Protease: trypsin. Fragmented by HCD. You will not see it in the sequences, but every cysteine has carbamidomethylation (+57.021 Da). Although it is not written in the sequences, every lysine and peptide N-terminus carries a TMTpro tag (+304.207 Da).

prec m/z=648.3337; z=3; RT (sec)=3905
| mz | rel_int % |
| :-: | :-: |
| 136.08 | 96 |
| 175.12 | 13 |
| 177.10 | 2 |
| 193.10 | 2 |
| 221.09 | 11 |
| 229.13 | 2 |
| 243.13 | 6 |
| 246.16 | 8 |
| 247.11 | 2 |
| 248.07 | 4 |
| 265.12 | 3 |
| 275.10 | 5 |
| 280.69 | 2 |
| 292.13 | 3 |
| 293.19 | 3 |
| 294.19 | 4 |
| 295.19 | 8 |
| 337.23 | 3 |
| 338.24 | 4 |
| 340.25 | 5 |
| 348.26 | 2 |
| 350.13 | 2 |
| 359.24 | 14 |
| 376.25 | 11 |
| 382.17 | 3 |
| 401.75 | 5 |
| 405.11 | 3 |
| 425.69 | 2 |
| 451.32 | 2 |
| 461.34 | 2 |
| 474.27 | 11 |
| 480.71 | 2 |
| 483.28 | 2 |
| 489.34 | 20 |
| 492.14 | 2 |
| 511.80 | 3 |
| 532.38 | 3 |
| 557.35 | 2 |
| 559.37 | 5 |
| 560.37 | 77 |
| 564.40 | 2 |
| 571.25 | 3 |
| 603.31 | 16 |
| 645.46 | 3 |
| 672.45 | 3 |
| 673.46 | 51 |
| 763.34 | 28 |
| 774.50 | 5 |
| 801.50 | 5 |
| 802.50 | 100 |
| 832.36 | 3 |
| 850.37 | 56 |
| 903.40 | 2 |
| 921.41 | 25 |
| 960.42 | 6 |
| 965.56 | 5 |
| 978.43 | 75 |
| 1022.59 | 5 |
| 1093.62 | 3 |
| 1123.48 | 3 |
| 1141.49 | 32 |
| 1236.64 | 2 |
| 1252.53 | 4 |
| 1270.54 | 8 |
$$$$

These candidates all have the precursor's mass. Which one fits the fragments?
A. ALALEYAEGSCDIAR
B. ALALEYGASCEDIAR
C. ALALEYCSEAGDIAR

(B)
Counting the matched b and y ions gives 14 for A, 22 for B and 14 for C.

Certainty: secure
Peak annotations: 136.08 immonium Y, 175.12 y_1, 193.10 internal YG-CO, 221.09 internal YG, 229.13 y_2-NH3, 243.13 internal LE, 246.16 y_2, 248.07 internal SC, 292.13 internal YGA, 348.26 a_1, 350.13 internal EYG, 359.24 y_3, 376.25 b_1, 382.17 y_6++, 405.11 internal CED, 425.69 y_7++, 461.34 a_2, 474.27 y_4, 480.71 y_9-H2O++, 489.34 b_2, 492.14 internal SCED, 532.38 a_3, 560.37 b_3, 571.25 y_10++, 603.31 y_5, 645.46 a_4, 673.46 b_4, 763.34 y_6, 774.50 a_5, 802.50 b_5, 832.36 y_7-H2O, 850.37 y_7, 903.40 y_8-H2O, 921.41 y_8, 960.42 y_9-H2O, 965.56 b_6, 978.43 y_9, 1022.59 b_7, 1093.62 b_8, 1123.48 y_10-H2O, 1141.49 y_10, 1252.53 y_11-H2O, 1270.54 y_11